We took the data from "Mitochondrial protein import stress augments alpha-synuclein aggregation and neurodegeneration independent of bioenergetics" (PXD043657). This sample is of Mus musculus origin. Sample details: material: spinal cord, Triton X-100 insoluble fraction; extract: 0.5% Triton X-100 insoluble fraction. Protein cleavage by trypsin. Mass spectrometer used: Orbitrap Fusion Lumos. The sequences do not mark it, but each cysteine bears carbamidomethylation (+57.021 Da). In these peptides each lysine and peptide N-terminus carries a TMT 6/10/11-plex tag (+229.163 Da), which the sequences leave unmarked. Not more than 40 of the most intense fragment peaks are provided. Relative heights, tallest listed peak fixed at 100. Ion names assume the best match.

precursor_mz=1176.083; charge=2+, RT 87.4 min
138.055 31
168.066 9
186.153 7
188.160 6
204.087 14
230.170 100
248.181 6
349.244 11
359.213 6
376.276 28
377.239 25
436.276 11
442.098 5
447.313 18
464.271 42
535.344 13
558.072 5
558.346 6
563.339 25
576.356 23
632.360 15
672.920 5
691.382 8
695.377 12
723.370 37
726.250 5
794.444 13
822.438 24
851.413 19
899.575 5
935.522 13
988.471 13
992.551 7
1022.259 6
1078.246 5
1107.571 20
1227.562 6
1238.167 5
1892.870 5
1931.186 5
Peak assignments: intact tag 230.17, a1+ 349.24, y1+ 376.28, b1+ 377.24, a2+ 436.28, y2+ 447.31, b2+ 464.27, a3+ 535.34, y3-H2O+ 558.35, b3+ 563.34, y3+ 576.36, y4+ 691.38, a4+ 695.38, b4+ 723.37, a5+ 794.44, b5+ 822.44, y5+ 851.41, b6+ 935.52, y6+ 988.47, b7+ 992.55, b8+ 1107.57, y8-NH3+ 1227.56
Putative peptide: FSVCVLGDQQHCDEAK, almost certain
Modifications: only the fixed ones
Explained intensity: 76%
Backbone bonds with an ion: 14 of 15
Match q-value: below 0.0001
Stretches of unproven order: none